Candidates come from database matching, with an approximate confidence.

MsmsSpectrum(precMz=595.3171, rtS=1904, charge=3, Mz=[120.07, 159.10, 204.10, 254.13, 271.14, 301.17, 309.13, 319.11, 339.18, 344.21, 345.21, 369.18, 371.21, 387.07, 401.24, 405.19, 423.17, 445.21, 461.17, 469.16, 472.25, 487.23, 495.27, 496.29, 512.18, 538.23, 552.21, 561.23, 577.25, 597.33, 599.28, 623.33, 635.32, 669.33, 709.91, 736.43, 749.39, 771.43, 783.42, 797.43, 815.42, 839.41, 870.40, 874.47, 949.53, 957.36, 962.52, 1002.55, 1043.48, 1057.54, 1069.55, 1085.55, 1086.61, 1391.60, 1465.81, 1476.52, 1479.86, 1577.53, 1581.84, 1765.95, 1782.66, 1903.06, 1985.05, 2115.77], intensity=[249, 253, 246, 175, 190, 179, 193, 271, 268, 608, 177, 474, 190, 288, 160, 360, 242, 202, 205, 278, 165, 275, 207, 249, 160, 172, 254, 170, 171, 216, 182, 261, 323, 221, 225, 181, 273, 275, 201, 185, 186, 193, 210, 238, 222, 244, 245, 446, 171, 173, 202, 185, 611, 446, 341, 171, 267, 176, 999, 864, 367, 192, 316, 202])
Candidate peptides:
  KNQVSLTCLVKGFYPS, probability 90%
Mods: none; Molecular formula: C81H130N20O23S; Theoretical neutral mass: 1782.9338 Da; Intensity explained: 16%; Bond coverage: 7 of 15; Neutral mass: 1782.929 Da
Annotated peaks: 1581.84 -> b14 | 1086.61 -> b10 | 771.43 -> b7 | 874.47 -> b8 | 709.91 -> b13++ | 371.21 -> b3 | 797.43 -> y7

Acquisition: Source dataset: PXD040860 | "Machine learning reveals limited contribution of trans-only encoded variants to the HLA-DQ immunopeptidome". This sample is of Homo sapiens origin. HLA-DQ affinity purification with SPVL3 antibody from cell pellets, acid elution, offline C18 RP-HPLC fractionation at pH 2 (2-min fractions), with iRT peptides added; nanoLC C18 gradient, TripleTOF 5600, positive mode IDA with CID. Take into account that no protease digestion was applied to these peptides. Spectra were acquired on TripleTOF 5600.